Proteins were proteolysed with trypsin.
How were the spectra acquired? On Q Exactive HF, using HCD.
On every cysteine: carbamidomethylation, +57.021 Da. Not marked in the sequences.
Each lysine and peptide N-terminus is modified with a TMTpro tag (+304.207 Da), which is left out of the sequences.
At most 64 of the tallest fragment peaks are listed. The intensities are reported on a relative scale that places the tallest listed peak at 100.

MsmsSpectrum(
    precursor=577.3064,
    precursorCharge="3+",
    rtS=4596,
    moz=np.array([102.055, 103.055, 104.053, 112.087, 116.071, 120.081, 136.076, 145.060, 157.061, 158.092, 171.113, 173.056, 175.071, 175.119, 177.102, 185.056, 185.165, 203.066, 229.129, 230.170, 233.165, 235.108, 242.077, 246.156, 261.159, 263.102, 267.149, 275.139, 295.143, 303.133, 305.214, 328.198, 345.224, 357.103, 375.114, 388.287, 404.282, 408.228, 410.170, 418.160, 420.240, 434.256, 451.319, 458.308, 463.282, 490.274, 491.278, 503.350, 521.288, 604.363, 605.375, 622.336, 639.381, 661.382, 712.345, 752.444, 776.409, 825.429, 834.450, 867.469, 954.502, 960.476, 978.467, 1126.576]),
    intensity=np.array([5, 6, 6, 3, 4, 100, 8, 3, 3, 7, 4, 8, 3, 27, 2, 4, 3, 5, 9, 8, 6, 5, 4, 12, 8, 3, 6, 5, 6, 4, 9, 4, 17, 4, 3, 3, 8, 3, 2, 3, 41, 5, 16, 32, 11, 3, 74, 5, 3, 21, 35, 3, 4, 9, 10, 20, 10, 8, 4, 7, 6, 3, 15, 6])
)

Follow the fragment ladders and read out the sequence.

The precursor ion (m/z 577.3064, charge 3+) has a neutral mass of 1728.897 Da.

The y-ion series, read from the C-terminus, with a start of 19.018 (water plus a proton):
y1 175.119: +156.101 = R
y2 246.156: +71.037 = A
y3 345.224: +99.068 = V
y4 458.308: +113.084 = L/I
y5 605.375: +147.067 = F
y6 752.444: +147.069 = F
y7 867.469: +115.025 = D
y8 954.502: +87.033 = S
Step from the last y ion to MH+: 775.40 = unidentified residues

b series, N-terminal end first, starting from the mass of a proton (1.007):
b1 420.240: +419.233 = D with the terminal +304.21
b2 491.278: +71.038 = A
b3 604.363: +113.085 = L/I
b4 661.382: +57.019 = G
b5 776.409: +115.027 = D
b7 978.467: +202.058 = a gap consistent with A + M, or D + S

Match = DAIGDSDFFLVAR, mass (calc.) = 1728.901 Da. Note that the steps do not separate L from I.

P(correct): 99%
Interpreted peaks:
immonium R-NH3: 112.09
immonium F: 120.08
internal GD-CO: 145.06
y1-NH3: 158.09
internal IG: 171.11
internal GD: 173.06
internal DS-CO: 175.07
y1: 175.12
internal DS-H2O: 185.06
internal DS: 203.07
y2-NH3: 229.13
internal FL-CO: 233.17
internal DF-CO: 235.11
y2: 246.16
internal FL: 261.16
internal DF: 263.10
internal FF-CO: 267.15
internal FF: 295.14
intact tag: 305.21
y3-NH3: 328.20
y3: 345.22
internal GDSD: 375.11
internal FFL: 408.23
internal DFF: 410.17
b1: 420.24
y4: 458.31
a2: 463.28
b2: 491.28
b3: 604.36
y5: 605.38
b4: 661.38
y6: 752.44
b5: 776.41
y7: 867.47
y8: 954.50
b7: 978.47